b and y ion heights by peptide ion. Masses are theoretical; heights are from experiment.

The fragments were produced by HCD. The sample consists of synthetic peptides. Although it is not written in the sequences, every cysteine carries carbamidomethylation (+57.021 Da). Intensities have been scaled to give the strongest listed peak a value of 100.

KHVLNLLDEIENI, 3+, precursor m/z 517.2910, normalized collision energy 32
132.102	41	y1
246.145	33	y2
266.161	7	b2
296.682	2	b5^2
353.224	15	b6^2
365.230	11	b3
375.187	3	y3
409.766	11	b7^2
467.279	54	b8^2
478.314	11	b4
531.801	100	b9^2
588.343	20	b10^2
592.357	10	b5
652.864	12	b11^2
705.441	25	b6
709.886	2	b12^2
818.525	16	b7
933.552	15	b8
1062.594	55	b9
1175.678	6	b10
1304.721	2	b11

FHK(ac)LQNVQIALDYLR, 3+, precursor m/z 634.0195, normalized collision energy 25
175.119	3	y1
285.135	4	b2
288.203	2	y2
340.192	2	y5^2
348.695	3	b5^2
375.711	4	y6^2
405.716	30	b6^2
432.253	5	y7^2
451.266	13	y3
455.251	59	b7^2
496.282	5	y8^2
519.280	38	b8^2
545.816	1	y9^2
566.293	32	y4
568.324	10	b4
575.822	23	b9^2
602.838	6	y10^2
611.341	10	b10^2
679.377	52	y5
696.383	15	b5
750.414	100	y6
810.426	35	b6
863.499	69	y7
909.494	30	b7
991.557	60	y8
1037.553	24	b8
1090.625	2	y9
1150.637	1	b9
1204.668	1	y10
1221.674	1	b10

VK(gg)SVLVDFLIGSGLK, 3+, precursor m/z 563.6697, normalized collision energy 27
147.113	5	y1
260.197	1	y2
287.682	4	y6^2
317.218	3	y3
321.203	2	b5^2
342.214	4	b2
344.224	4	y7^2
370.737	5	b6^2
404.250	6	y4
417.758	5	y8^2
428.250	15	b7^2
429.246	4	b3
461.272	72	y5
475.271	3	y9^2
501.785	14	b8^2
528.314	11	b4
558.327	6	b9^2
574.356	100	y6
641.398	50	b5
643.379	1	b11^2
687.440	47	y7
740.466	17	b6
834.508	21	y8
855.493	57	b7
949.535	33	y9
1002.562	42	b8
1048.604	3	y10
1115.646	14	b9

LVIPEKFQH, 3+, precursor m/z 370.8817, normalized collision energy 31
156.077	27	y1
213.160	19	b2
284.135	4	y2
393.201	100	y6^2
431.204	10	y3
449.743	5	y7^2
559.299	17	y4
688.341	15	y5
785.394	31	y6

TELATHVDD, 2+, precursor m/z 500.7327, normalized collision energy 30
134.045	5	y1
231.098	100	b2
249.072	7	y2
327.166	2	b6^2
344.182	9	b3
348.140	3	y3
385.688	4	y7^2
415.219	2	b4
485.199	20	y4
586.247	19	y5
657.284	40	y6
770.368	78	y7
867.421	2	b8
899.411	5	y8

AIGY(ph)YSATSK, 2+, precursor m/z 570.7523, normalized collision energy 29
147.113	2	y1
185.128	17	b2
234.145	3	y2
242.150	3	b3
335.193	6	y3
406.230	3	y4
478.692	15	y8^2
485.180	2	b4
493.262	7	y5
535.234	13	y9^2
656.325	14	y6
899.355	6	y7
956.376	100	y8

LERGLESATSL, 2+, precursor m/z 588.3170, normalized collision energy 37
132.102	53	y1
219.134	100	y2
243.134	4	b2
285.174	1	b5^2
320.182	7	y3
349.695	4	b6^2
393.211	10	b7^2
399.235	12	b3
428.730	2	b8^2
456.257	11	b4
479.254	4	b9^2
531.775	1	y10^2
569.341	15	b5
698.383	62	b6
785.415	54	b7
856.452	71	b8
933.500	2	y9
957.500	36	b9
1044.532	13	b10
1062.543	3	y10

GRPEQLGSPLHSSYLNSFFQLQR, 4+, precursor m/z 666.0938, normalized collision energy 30
175.119	11	y1
214.130	2	b2
303.178	15	y2
341.188	6	b6^2
346.198	10	y5^2
369.698	1	b7^2
413.214	5	b8^2
416.262	34	y3
440.225	2	b4
544.320	52	y4
568.284	9	b5
586.812	6	b11^2
608.639	12	b17^3
630.328	10	b12^2
673.844	14	b13^2
681.368	2	b6
691.389	100	y5
738.389	4	b7
741.383	16	y19^3
745.375	2	y12^2
755.376	36	b14^2
811.918	41	b15^2
825.421	7	b8
838.457	19	y6
868.939	38	b16^2
870.447	2	y14^2
912.455	39	b17^2
925.489	14	y7
985.990	10	b18^2
1035.558	6	b10
1039.532	9	y8
1172.617	5	b11

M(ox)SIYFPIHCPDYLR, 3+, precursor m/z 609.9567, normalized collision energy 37
175.119	42	y1
235.075	39	b2
288.203	26	y2
348.159	27	b3
412.192	4	y6^2
451.266	54	y3
480.721	66	y7^2
537.263	5	y8^2
566.293	7	y4
585.790	46	y9^2
659.324	16	y10^2
663.346	100	y5
740.856	4	y11^2
823.377	80	y6
960.436	62	y7
1073.520	15	y8
1170.572	49	y9
1317.641	5	y10

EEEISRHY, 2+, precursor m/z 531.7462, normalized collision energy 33
182.081	13	y1
259.092	24	b2
281.640	2	y4^2
319.140	19	y2
338.182	12	y5^2
388.135	12	b3
402.704	10	y6^2
441.209	16	b7^2
467.225	11	y7^2
475.241	11	y3
501.219	1	b4
562.273	100	y4
675.357	54	y5
744.352	11	b6
804.400	68	y6
881.411	8	b7
933.442	8	y7

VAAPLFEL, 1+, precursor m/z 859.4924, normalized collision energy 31
132.102	6	y1
171.113	14	b2
242.150	16	b3
339.203	15	b4
408.213	29	y3
452.287	17	b5
521.297	3	y4
599.355	15	b6
618.350	100	y5
689.387	18	y6
728.398	9	b7

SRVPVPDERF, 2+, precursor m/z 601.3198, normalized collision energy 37
166.086	9	y1
244.140	28	b2
322.187	16	y2
332.158	3	y5^2
343.209	12	b3
430.219	1	y7^2
440.262	1	b4
451.230	100	y3
518.780	6	b9^2
539.330	27	b5
663.310	19	y5
751.410	96	b7
762.378	3	y6
859.431	37	y7
880.452	6	b8
958.499	15	y8

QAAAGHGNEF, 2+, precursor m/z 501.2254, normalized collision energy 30
166.086	100	y1
200.103	32	b2
271.140	12	b3
401.678	7	y8^2
409.172	5	y3
418.686	20	b9^2
437.196	10	y9^2
593.279	5	b7
603.252	17	y5
660.274	42	y6
731.311	33	y7
802.348	82	y8
873.385	23	y9

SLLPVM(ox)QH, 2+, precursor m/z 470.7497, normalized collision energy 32
156.077	15	y1
201.123	100	b2
284.135	10	y2
314.150	63	y5^2
314.207	4	b3
370.692	10	y6^2
431.171	29	y3
530.239	18	y4
627.292	100	y5
740.376	14	y6